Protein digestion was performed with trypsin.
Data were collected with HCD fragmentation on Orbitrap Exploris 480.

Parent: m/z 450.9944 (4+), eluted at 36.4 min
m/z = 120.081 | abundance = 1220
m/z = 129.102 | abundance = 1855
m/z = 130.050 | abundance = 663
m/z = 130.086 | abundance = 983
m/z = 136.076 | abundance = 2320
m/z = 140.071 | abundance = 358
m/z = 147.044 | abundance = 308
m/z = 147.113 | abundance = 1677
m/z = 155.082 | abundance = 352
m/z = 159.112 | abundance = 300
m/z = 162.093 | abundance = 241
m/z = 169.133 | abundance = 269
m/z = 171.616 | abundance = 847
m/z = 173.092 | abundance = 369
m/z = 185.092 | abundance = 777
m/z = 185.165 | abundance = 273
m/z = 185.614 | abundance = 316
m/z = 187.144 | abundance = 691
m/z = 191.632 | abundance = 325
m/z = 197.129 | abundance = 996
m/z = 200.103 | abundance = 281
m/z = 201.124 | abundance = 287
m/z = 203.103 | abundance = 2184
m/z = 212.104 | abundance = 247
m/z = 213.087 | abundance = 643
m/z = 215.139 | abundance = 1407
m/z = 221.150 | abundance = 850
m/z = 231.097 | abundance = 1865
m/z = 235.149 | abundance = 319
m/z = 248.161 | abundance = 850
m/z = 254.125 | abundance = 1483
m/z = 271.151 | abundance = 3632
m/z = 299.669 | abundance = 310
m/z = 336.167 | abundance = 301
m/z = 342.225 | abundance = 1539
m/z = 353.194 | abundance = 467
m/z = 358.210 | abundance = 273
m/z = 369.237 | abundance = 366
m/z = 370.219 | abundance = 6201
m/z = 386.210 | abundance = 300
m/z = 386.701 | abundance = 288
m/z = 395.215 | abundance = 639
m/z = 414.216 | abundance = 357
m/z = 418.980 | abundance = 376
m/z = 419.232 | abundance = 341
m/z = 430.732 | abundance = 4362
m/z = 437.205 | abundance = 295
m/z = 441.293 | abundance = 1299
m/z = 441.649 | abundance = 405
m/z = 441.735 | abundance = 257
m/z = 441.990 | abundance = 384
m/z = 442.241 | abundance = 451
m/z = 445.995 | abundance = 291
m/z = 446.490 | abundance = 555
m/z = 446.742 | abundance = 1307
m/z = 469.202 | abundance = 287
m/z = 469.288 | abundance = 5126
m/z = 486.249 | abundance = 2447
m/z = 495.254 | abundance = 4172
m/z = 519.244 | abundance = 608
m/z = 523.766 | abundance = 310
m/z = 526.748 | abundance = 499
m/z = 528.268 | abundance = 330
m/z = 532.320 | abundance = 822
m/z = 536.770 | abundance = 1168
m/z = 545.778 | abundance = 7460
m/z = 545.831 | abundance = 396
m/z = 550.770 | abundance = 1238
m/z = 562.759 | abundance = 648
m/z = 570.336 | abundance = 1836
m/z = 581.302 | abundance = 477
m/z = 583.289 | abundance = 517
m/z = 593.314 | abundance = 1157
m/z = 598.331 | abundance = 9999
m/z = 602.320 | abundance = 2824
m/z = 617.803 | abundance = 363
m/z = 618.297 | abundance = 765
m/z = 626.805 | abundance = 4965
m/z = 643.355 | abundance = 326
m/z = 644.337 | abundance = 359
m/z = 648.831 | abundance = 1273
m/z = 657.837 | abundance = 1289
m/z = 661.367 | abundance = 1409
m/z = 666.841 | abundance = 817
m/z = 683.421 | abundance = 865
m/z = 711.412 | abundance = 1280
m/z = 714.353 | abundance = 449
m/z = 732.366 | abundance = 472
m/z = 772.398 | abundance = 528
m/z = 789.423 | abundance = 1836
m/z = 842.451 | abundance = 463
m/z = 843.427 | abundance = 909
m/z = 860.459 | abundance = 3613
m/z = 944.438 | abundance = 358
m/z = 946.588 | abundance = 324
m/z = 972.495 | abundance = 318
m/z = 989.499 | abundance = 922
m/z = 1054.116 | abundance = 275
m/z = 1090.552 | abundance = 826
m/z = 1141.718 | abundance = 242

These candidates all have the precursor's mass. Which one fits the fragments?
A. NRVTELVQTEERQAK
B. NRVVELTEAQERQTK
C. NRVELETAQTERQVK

Choose B, NRVVELTEAQERQTK. How many b and y ions match? 6 for A, 22 for B and 6 for C.

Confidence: 0.99
Peak assignments: 598.331 (b(5)), 545.778 (y(9) 2+), 370.219 (b(3)), 469.288 (b(4)), 430.732 (y(7) 2+), 495.254 (y(8) 2+), 271.151 (b(2)), 860.459 (y(7)), 602.320 (y(10) 2+), 486.249 (y(8)-H2O 2+), 203.103 (internal TE-CO), 231.097 (internal TE), 129.102 (y(1)-H2O), 570.336 (a(5)), 789.423 (y(6)), 147.113 (y(1)), 342.225 (a(3)), 254.125 (b(2)-NH3), 661.367 (y(5)), 215.139 (internal LT), 446.742 (parent-NH3 4+), 441.293 (a(4)), 657.837 (y(11)-H2O 2+), 711.412 (b(6)), 536.770 (y(9)-H2O 2+), 593.314 (y(10)-H2O 2+), 197.129 (internal LT-H2O), 130.086 (y(1)-NH3), 989.499 (y(8)), 843.427 (y(7)-NH3), 683.421 (a(6)), 248.161 (y(2)), 1090.552 (y(9)), 532.320 (y(4)), 666.841 (y(11) 2+), 187.144 (internal LT-CO), 213.087 (internal TE-H2O), 395.215 (y(6) 2+), 446.490 (parent-H2O 4+), 772.398 (y(6)-NH3), 581.302 (b(5)-NH3), 353.194 (b(3)-NH3), 842.451 (y(7)-H2O), 644.337 (y(5)-NH3), 643.355 (y(5)-H2O), 235.149 (b(4) 2+), 185.614 (b(3) 2+), 299.669 (b(5) 2+), 386.210 (y(6)-H2O 2+), 386.701 (y(6)-NH3 2+), 200.103 (internal AQ), 358.210 (y(3)-H2O)